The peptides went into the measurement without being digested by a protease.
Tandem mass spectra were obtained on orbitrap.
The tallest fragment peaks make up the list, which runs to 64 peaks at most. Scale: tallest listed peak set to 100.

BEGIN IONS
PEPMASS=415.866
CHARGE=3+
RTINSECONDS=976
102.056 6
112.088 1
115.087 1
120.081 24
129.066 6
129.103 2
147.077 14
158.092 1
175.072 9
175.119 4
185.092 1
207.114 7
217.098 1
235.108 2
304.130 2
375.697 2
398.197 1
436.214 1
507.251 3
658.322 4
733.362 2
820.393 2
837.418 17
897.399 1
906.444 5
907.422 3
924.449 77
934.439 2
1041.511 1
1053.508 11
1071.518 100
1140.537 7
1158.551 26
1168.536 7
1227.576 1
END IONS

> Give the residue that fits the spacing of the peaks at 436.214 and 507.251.
Observed difference: 71.037. Matching residue: alanine (A). Residue mass: 71.037.

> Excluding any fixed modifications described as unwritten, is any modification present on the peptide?
No, there is none to report.

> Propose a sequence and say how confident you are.
* SSFSSSRASSSR: 99%

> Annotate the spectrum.
175.119 -> y1; 436.214 -> y4; 507.251 -> y5; 375.697 -> y7^2; 837.418 -> y8; 924.449 -> y9; 1071.518 -> y10; 1158.551 -> y11; 175.072 -> b2; 897.399 -> b9; 158.092 -> y1-NH3; 733.362 -> y7-NH3; 820.393 -> y8-NH3; 906.444 -> y9-H2O; 907.422 -> y9-NH3; 1053.508 -> y10-H2O; 1140.537 -> y11-H2O; 304.130 -> b3-H2O; 147.077 -> a2; 207.114 -> SF-CO internal; 217.098 -> SF-H2O internal; 235.108 -> SF internal; 112.088 -> Imm-R-NH3; 120.081 -> Imm-F